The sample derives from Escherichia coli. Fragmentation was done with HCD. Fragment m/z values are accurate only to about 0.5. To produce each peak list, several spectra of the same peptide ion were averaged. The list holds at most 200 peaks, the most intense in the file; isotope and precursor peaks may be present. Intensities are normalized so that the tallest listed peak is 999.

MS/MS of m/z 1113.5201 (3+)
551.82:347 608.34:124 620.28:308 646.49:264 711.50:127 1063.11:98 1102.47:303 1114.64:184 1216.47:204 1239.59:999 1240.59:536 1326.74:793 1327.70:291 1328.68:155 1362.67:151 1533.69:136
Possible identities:
1. HMSSGNTTDNGIFGLFYGISPSYMDGILSTR 60%
Fragment annotation: b11^2 (551.82); b12^2 (608.34); y11^2 (620.28); y6 (646.49); b11 (1102.47); y11 (1239.59); y11 iso1 (1240.59); y12 (1326.74); y12 iso1 (1327.70); b13 (1362.67)